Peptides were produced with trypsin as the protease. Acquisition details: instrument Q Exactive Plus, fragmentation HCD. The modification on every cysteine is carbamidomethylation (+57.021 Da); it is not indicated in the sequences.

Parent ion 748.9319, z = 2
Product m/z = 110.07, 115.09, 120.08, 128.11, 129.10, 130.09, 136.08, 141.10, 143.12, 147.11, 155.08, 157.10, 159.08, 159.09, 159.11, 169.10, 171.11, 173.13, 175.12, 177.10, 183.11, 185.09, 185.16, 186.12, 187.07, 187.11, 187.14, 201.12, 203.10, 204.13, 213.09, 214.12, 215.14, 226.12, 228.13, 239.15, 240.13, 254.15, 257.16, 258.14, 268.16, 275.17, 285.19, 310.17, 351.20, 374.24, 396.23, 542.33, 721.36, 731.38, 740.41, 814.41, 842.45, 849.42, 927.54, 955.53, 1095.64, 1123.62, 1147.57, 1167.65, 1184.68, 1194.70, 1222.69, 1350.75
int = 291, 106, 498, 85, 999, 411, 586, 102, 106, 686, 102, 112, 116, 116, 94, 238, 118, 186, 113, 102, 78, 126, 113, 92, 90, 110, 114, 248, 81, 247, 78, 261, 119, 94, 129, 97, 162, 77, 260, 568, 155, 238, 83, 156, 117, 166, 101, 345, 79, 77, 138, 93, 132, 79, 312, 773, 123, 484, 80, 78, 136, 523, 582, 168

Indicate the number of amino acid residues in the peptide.
Its length is 14 residues.

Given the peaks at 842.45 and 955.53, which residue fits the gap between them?
A residue mass of 113.08, that of leucine or isoleucine (L/I), matches the observed gap of 113.08.

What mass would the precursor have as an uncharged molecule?
1495.849 Da, which is the difference m/z − 1.00728 multiplied by 2.

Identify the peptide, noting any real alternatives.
{"GGVVPREFIPAVQK": "near certain"}

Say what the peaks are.
imm. F = 120.08, y1-H2O = 129.10, y1-NH3 = 130.09, int PA-CO = 141.10, int AV-CO = 143.12, y1 = 147.11, int GV = 157.10, int PA = 169.10, int AV = 171.11, a3 = 186.12, b3 = 214.12, int VQ = 228.13, y2-H2O = 257.16, y2-NH3 = 258.14, int PAV = 268.16, y2 = 275.17, y3 = 374.24, y5 = 542.33, int PREFIP = 740.41, b8 = 842.45, a9 = 927.54, b9 = 955.53, b11 = 1123.62, y10-NH3 = 1167.65, y10 = 1184.68, a12 = 1194.70, b12 = 1222.69, b13 = 1350.75

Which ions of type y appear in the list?
y1, y2, y3, y5 and y10.

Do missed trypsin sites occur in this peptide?
Count: 1. Location: after R6.

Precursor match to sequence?
The calculated value is m/z 748.9328, and the resulting error is -1.2 ppm.